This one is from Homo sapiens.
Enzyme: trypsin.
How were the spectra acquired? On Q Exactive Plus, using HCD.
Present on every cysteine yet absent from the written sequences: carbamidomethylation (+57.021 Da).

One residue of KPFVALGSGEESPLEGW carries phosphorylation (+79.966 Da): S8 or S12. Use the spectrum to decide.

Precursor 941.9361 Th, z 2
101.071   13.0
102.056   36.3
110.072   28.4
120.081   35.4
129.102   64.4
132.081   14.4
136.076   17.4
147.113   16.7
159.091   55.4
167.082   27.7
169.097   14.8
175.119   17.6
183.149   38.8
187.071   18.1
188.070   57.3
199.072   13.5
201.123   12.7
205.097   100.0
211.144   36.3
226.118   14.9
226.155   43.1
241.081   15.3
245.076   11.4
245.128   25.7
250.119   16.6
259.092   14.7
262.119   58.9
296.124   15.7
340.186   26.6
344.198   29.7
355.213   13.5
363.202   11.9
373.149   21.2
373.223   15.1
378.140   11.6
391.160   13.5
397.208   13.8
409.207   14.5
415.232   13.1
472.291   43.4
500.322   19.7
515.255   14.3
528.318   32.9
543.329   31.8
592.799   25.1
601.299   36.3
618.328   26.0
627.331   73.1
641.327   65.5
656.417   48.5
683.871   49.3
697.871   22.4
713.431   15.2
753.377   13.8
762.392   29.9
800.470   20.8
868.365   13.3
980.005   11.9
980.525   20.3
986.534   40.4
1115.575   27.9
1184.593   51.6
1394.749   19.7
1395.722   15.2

The site is S12, that is, KPFVALGSGEES[Phospho]PLEGW. Supporting ion data: b8+ at 800.470, b10+ at 986.534 and b11+ at 1115.575. Fit: S12, not S8.

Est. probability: 99%
Peak assignments: 102.056 = immonium E, 120.081 = immonium F, 159.091 = immonium W, 183.149 = int PL-CO, 187.071 = int GE, 205.097 = y1+, 211.144 = int PL, 226.155 = b2+, 241.081 = int EE-H2O, 245.128 = int PF, 259.092 = int EE, 262.119 = y2+, 340.186 = int PLE, 344.198 = int PFV, 355.213 = b3-H2O+, 373.149 = y3-H2O+, 373.223 = b3+, 378.140 = int S[Phospho]PL, 391.160 = y3+, 397.208 = int PLEG, 415.232 = int PFVA, 472.291 = b4+, 528.318 = int PFVAL, 543.329 = b5+, 592.799 = b12-H3PO4++, 601.299 = y5+, 641.327 = b13-H3PO4++, 656.417 = b6+, 697.871 = b14-H3PO4++, 713.431 = b7+, 762.392 = b15-H3PO4++, 800.470 = b8+, 986.534 = b10+, 1115.575 = b11+, 1184.593 = b12-H3PO4+